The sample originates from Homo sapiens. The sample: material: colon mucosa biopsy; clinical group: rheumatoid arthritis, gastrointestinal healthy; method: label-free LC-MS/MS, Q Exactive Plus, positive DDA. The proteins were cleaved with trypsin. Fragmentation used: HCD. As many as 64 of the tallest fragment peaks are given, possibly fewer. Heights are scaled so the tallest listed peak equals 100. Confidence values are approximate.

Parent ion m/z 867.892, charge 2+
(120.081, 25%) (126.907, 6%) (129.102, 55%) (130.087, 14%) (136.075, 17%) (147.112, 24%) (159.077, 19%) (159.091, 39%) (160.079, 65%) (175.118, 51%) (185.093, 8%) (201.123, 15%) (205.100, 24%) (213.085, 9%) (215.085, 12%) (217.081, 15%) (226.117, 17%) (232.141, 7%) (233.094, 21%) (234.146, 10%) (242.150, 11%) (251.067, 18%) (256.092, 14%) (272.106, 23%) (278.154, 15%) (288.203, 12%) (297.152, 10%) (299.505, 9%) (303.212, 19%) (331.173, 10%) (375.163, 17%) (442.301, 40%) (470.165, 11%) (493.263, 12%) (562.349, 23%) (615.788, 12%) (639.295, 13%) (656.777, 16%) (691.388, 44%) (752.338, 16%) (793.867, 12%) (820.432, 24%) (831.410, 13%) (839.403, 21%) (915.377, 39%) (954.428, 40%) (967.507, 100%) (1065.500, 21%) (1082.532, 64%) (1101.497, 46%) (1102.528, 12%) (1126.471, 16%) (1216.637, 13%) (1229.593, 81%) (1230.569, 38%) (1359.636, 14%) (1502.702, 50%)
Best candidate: MTGSEFDFEEMKRK, high
Modifications: none
Elemental formula: C74H115N19O25S2
Intensity explained: 48%
Cleavages seen: 9 of 13
Protein: Rab GDP dissociation inhibitor beta (GDI2, P50395)
Position in protein: 424-437
Protein's organism: Homo sapiens
Neutral mass: 1733.769 Da
Residues the ladder does not order: M1-T2, G3-E5, M11-K12
Fragment assignments:
m/z 147.112: y1
m/z 303.212: y2
m/z 562.349: y4
m/z 691.388: y5
m/z 820.432: y6
m/z 967.507: y7
m/z 1082.532: y8
m/z 1229.593: y9
m/z 1502.702: y12
m/z 233.094: b2
m/z 129.102: y1-H2O
m/z 130.087: y1-NH3
m/z 1065.500: y8-NH3
m/z 793.867: y13-NH3²⁺
m/z 215.085: b2-H2O
m/z 272.106: b3-H2O
m/z 205.100: a2
m/z 159.077: internal TG
m/z 217.081: internal SE
m/z 120.081: immonium F